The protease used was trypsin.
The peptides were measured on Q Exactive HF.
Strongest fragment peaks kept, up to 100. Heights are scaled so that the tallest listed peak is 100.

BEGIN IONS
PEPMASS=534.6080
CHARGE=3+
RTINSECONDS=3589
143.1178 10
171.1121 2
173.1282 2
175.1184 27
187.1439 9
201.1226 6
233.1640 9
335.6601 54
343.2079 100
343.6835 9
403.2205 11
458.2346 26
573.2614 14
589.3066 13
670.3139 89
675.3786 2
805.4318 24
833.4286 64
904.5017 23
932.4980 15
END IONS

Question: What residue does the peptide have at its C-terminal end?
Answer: That is arginine (R).

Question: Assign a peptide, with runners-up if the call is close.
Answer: {"AVDRFPFVPDDPAR": "very strong"}

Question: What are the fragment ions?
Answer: 143.1178 (a2), 171.1121 (b2), 175.1184 (y1), 335.6601 (y6 2+), 343.2079 (y3), 343.6835 (b6 2+), 458.2346 (y4), 573.2614 (y5), 589.3066 (b5), 670.3139 (y6), 805.4318 (a7), 833.4286 (b7), 904.5017 (a8), 932.4980 (b8)

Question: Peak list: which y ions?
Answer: y1, y3, y4, y5 and y6.

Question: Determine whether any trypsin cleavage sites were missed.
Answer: Cleavage did not occur after R4; the total is 1.